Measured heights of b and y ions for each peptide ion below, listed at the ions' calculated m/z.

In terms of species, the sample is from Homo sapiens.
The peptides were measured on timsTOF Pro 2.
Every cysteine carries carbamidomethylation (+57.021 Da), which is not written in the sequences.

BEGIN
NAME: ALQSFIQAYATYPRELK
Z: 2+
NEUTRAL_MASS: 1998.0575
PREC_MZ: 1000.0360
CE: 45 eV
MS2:
313.1870[856] <b3>
547.2875[816] <b5>
642.3933[989] <y5>
788.4301[642] <b7>
805.4567[856] <y6>
859.4672[316] <b8>
906.5043[897] <y7>
977.5414[999] <y8>
1022.5306[204] <b9>
1093.5676[591] <b10>
1140.6047[500] <y9>
1211.6418[836] <y10>
1339.7004[204] <y11>
1357.6787[245] <b12>
1452.7845[500] <y12>
END

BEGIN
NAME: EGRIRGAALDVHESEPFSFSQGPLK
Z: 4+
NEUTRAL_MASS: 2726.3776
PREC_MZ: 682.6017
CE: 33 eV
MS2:
357.2496[342] <y3>
520.2858[460] <b10^2+>
542.3297[331] <y5>
554.2953[999] <y10^2+>
569.8200[140] <b11^2+>
629.3617[612] <y6>
638.3495[898] <b12^2+>
702.8707[685] <b13^2+>
746.3868[399] <b14^2+>
776.4301[432] <y7>
810.9081[713] <b15^2+>
844.9175[466] <y15^2+>
863.4622[258] <y8>
976.4847[517] <b18^2+>
1010.5306[634] <y9>
1107.5834[438] <y10>
1138.6327[320] <b11>
1323.6580[477] <y12>
END

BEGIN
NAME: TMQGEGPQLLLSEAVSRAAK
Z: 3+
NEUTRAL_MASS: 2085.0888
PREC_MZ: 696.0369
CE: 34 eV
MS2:
361.1540[163] <b3>
459.7538[353] <y9^2+>
516.2958[261] <y10^2+>
532.3202[184] <y5>
547.2181[175] <b5>
572.8379[403] <y11^2+>
629.3799[277] <y12^2+>
631.3886[166] <y6>
702.4257[203] <y7>
741.9355[252] <y14^2+>
770.4463[959] <y15^2+>
829.3509[427] <b8>
831.4683[172] <y8>
834.9676[292] <y16^2+>
863.4783[274] <y17^2+>
918.5003[270] <y9>
927.5076[999] <y18^2+>
942.4349[145] <b9>
970.4990[387] <b19^2+>
1031.5844[277] <y10>
1055.5190[89] <b10>
1144.6685[224] <y11>
1257.7526[215] <y12>
1385.8110[31] <y13>
END

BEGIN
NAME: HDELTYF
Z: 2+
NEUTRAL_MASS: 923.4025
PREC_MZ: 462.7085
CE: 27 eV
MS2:
253.0931[518] <b2>
329.1496[617] <y2>
382.1357[999] <b3>
495.2198[665] <b4>
596.2675[390] <b5>
759.3308[275] <b6>
END

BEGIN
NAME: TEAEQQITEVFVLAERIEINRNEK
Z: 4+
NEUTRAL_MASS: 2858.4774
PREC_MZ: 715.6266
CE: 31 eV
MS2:
231.0975[558] <b2>
302.1347[435] <b3>
387.2169[619] <y6^2+>
390.1983[582] <y3>
431.1772[435] <b4>
546.2994[723] <y4>
559.2358[442] <b5>
650.8521[576] <y10^2+>
686.3706[999] <y11^2+>
687.2944[442] <b6>
742.9126[619] <y12^2+>
792.4468[864] <y13^2+>
800.3785[55] <b7>
865.9810[472] <y14^2+>
901.4261[662] <b8>
902.4690[55] <y7>
915.5153[509] <y15^2+>
979.5151[55] <b17^2+>
980.0366[558] <y16^2+>
1030.4688[589] <b9>
1030.5604[656] <y17^2+>
1087.1024[613] <y18^2+>
1129.5371[595] <b10>
1151.1317[472] <y19^2+>
1276.6056[405] <b11>
1292.6719[674] <b22^2+>
END

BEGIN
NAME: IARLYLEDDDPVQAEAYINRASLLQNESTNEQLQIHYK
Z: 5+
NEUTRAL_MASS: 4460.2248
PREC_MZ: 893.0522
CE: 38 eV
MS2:
310.1761[787] <y2>
365.7342[231] <b6^2+>
430.2554[575] <b7^2+>
447.2350[481] <y3>
454.3136[812] <b4>
487.7689[899] <b8^2+>
545.2824[731] <b9^2+>
560.3191[412] <y4>
586.8066[518] <y9^2+>
602.7958[774] <b10^2+>
617.3770[381] <b5>
651.3223[580] <b11^2+>
680.8464[281] <y11^2+>
688.3777[618] <y5>
700.8564[468] <b12^2+>
730.4610[599] <b6>
764.8857[724] <b13^2+>
800.4043[587] <b14^2+>
801.4617[549] <y6>
802.3892[368] <y13^2+>
859.5036[999] <b7>
864.9256[643] <b15^2+>
922.9605[431] <y15^2+>
974.5306[387] <b8>
979.5025[743] <y16^2+>
981.9758[425] <b17^2+>
1023.0186[368] <y17^2+>
1058.5371[687] <y18^2+>
1058.5629[256] <y8>
1172.6058[244] <y9>
1204.5845[575] <b10>
1252.6244[512] <b22^2+>
1301.6372[412] <b11>
1331.6829[512] <y22^2+>
1367.2014[837] <y23^2+>
1400.7056[112] <b12>
1467.2412[237] <y25^2+>
END